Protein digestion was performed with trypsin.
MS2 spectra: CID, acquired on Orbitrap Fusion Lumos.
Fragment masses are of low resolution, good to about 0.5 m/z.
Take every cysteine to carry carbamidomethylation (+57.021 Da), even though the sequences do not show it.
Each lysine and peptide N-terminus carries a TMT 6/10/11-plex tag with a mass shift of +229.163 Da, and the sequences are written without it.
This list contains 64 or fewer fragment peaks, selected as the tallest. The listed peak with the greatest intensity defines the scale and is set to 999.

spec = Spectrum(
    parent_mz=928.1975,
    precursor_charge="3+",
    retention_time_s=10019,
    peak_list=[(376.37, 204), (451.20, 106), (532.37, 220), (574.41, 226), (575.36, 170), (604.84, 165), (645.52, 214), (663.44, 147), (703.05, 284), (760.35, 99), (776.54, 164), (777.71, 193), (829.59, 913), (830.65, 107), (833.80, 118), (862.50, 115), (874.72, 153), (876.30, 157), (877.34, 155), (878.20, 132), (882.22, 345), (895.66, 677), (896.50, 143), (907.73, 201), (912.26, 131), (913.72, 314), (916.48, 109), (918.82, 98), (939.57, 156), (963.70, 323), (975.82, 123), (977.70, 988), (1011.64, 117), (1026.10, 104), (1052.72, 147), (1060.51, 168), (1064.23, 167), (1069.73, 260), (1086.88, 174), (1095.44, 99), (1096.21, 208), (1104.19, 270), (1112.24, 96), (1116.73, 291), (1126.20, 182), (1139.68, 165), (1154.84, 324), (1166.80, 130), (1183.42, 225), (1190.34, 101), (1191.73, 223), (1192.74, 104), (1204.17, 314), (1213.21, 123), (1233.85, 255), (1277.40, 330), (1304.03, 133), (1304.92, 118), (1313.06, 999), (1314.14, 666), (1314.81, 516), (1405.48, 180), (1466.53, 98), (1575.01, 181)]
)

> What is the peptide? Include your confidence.
STSASLYIRPTFIGTEPSLGVK
Certainty: 99%
Other contenders: n/a

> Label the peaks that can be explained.
376.37: y1 +K
532.37: y3 +GV
645.52: y4 +L
829.59: y6 +PS
1116.73: y9 +GTE
1575.01: y13
1104.19: y18(2+)
1139.68: y19(2+) +A
760.35: y19(3+)
1183.42: y20(2+) +S
1233.85: y21(2+) +T
663.44: b5
776.54: b6 +L
939.57: b7 +Y
1052.72: b8 +I
604.84: b9(2+) +R
777.71: b12(2+) +PTF
862.50: b14(2+) +IG
977.70: b16(2+) +TE
1026.10: b17(2+) +P
1069.73: b18(2+) +S
1126.20: b19(2+) +L
1154.84: b20(2+) +G
1204.17: b21(2+) +V
1191.73: b9-17
830.65: y6+i
1192.74: b9-17+i